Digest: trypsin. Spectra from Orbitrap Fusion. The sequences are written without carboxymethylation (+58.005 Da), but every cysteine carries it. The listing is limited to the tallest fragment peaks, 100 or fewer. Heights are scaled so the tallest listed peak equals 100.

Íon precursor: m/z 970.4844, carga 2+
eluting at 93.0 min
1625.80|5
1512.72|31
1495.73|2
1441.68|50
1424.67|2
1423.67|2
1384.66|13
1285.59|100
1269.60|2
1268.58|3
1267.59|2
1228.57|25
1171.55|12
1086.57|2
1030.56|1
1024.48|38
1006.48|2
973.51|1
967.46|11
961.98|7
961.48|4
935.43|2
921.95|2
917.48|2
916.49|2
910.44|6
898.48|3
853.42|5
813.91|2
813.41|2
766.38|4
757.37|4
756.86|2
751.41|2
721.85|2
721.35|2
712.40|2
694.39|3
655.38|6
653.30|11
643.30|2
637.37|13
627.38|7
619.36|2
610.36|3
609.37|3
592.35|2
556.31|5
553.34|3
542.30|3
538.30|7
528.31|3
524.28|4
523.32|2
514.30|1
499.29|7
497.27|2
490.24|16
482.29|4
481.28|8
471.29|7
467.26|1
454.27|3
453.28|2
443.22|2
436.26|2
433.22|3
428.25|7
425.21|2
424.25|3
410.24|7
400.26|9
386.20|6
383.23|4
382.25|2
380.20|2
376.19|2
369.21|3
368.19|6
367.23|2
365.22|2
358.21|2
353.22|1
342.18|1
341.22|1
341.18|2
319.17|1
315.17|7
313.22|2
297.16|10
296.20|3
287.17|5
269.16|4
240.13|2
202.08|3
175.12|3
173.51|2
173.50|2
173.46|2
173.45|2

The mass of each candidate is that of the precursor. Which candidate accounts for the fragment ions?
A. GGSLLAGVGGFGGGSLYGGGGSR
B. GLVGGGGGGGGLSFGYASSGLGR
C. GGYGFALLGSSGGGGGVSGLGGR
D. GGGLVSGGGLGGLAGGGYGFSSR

Which one? A, GGSLLAGVGGFGGGSLYGGGGSR.

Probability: 0.99
Interpreted peaks: y1 175.12, b3 202.08, a4 287.17, b4-H2O 297.16, b4 315.17, y3 319.17, LAGV internal 341.22, y4 376.19, a5 400.26, b5-H2O 410.24, b5 428.25, y5 433.22, a6 471.29, b6-H2O 481.28, y6 490.24, b6 499.29, a7 528.31, b7-H2O 538.30, b7 556.31, a8 627.38, b8-H2O 637.37, y15^2+ 643.30, y7 653.30, b8 655.38, b9-H2O 694.39, b9 712.40, y17^2+ 721.35, y17^2+ M+1 721.85, b10-H2O 751.41, y18^2+ 756.86, y8 766.38, y19^2+ 813.41, y19^2+ M+1 813.91, y9 853.42, b11-H2O 898.48, y10 910.44, b11 916.49, precursor-H2O^2+ 961.48, precursor-H2O^2+ M+1 961.98, y11 967.46, b12 973.51, y12-H2O 1006.48, y12 1024.48, y13 1171.55, y14 1228.57, y15-H2O 1267.59, y15 1285.59, y16 1384.66, y17-H2O 1423.67, y17-H2O M+1 1424.67, y17 1441.68, y18 1512.72, y19 1625.80